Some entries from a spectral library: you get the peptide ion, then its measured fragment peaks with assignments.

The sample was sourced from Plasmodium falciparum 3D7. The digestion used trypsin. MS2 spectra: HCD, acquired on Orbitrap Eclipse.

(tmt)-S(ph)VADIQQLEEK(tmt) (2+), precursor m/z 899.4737
(110.071 59)
(120.081 22)
(136.076 34)
(156.123 21)
(173.150 240)
(175.156 150)
(176.160 155)
(181.583 58)
(186.153 75)
(188.160 84)
(198.123 29)
(201.123 21)
(226.118 27)
(229.167 19)
(230.170 999) "whole tag"
(239.114 20)
(240.098 24)
(242.150 31)
(248.181 48)
(257.125 26)
(289.207 51)
(299.192 298)
(313.244 30)
(317.202 105)
(369.174 34) "a1"
(370.209 25) "int IQQ"
(370.266 104)
(376.276 327) "y1"
(388.276 38)
(397.169 136) "b1"
(398.260 167) "b2-98"
(409.172 34)
(410.176 52)
(412.182 55)
(416.271 66)
(469.298 44) "b3-98"
(487.308 89) "y2-18"
(505.319 209) "y2"
(512.340 18)
(567.275 31) "b3"
(584.325 328) "b4-98"
(602.335 217)
(616.351 33) "y3-18"
(634.362 151) "y3"
(659.357 26)
(669.414 23)
(682.302 93) "b4"
(697.409 58) "b5-98"
(715.421 37)
(747.446 125) "y4"
(758.428 23)
(795.387 19) "b5"
(825.467 59) "b6-98"
(826.470 59) "b6-98 isotope"
(841.981 42)
(843.481 51)
(850.987 354)
(857.495 24) "y5-18"
(858.483 36) "y5-17"
(859.481 40) "y5-17 isotope"
(859.992 391)
(875.504 63) "y5"
(876.507 71) "y5 isotope"
(924.448 17)
(953.526 45) "b7-98"
(954.528 69)
(971.536 31)
(972.538 36)
(986.544 56) "y6-17"
(1003.562 56) "y6"
(1004.565 81)
(1066.610 19) "b8-98"
(1067.612 35)
(1085.623 21)
(1099.636 20)
(1116.646 62) "y7"
(1117.649 139)
(1196.653 39)
(1197.639 23)
(1214.663 43)
(1231.672 26) "y8"
(1232.676 60)
(1302.709 20) "y9"
(1303.712 71)
(1313.695 34)
(1325.697 29)
(1343.707 35)
(1402.780 44)
(1471.802 60)
(1489.813 22)
(1513.813 31)
(1515.821 27)
(1525.814 40)
(1526.816 49)
(1528.824 73)
(1542.835 24)
(1543.839 54)
(1545.846 64)
(1561.849 34)
(1563.859 39)
How sure: 99%